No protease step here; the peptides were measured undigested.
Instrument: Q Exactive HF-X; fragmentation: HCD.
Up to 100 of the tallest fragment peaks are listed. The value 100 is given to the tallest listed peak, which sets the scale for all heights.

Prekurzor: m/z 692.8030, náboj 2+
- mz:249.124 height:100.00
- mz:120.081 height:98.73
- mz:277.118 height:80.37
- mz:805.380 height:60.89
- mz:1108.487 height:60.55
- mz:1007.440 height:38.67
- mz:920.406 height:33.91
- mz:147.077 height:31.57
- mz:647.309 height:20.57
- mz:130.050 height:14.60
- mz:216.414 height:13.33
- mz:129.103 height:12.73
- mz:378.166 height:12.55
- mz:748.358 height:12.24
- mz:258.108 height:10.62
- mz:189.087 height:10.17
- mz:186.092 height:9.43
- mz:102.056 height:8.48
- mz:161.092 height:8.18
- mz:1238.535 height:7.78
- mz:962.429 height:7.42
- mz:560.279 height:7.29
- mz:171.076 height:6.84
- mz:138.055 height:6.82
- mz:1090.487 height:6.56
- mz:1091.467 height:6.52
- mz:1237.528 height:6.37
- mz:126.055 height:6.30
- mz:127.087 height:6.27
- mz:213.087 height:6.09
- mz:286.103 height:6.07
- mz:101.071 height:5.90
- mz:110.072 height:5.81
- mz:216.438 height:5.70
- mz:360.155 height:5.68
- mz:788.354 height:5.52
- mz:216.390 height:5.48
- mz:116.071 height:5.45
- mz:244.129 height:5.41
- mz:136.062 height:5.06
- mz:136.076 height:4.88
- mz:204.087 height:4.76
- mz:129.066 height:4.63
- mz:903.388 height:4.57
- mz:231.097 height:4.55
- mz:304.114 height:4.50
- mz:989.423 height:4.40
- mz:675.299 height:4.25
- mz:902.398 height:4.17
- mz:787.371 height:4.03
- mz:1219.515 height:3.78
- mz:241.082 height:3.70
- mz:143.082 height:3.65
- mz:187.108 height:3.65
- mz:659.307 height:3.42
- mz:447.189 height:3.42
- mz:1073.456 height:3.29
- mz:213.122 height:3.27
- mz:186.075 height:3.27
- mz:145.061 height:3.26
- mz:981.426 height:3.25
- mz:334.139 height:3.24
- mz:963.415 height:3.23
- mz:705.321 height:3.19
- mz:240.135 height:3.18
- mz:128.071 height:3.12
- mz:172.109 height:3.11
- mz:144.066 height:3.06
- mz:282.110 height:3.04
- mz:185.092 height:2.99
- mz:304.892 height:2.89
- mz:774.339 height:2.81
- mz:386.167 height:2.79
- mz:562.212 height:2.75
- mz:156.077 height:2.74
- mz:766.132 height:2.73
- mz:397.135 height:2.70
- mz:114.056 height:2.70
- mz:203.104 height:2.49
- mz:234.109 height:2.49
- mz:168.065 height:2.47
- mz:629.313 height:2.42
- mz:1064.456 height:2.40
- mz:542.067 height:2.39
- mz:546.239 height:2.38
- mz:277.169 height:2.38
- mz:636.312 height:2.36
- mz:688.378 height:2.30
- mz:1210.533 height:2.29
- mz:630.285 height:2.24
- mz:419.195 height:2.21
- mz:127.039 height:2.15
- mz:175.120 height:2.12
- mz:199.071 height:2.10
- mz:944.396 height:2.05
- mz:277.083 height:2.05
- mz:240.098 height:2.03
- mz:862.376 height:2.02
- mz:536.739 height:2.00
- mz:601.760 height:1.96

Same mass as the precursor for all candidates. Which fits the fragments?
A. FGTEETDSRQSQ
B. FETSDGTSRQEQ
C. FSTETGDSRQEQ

(B)
Totals of matched b and y ions: 4 for A, 13 for B and 7 for C.

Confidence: high, 99%
What each peak is:
101.071,immonium Q
102.056,immonium E
120.081,immonium F
129.066,y1-H2O
130.050,y1-NH3
147.077,y1
161.092,int(TS-CO)
171.076,int(TS-H2O)
189.087,int(TS)
203.104,int(ET-CO)
213.087,int(ET-H2O)
231.097,int(ET)
249.124,a2
258.108,y2-H2O
277.118,b2
286.103,int(TSD-H2O)
304.114,int(TSD)
360.155,b3-H2O
378.166,b3
386.167,y3-H2O
447.189,b4-H2O
546.239,b10-H2O^2
560.279,y4
562.212,b5-H2O
630.285,y5-NH3
647.309,y5
748.358,y6
787.371,y7-H2O
788.354,y7-NH3
805.380,y7
902.398,y8-H2O
903.388,y8-NH3
920.406,y8
963.415,b9-H2O
981.426,b9
989.423,y9-H2O
1007.440,y9
1091.467,b10-H2O
1108.487,y10
1210.533,a11
1219.515,y11-H2O
1237.528,y11
1238.535,b11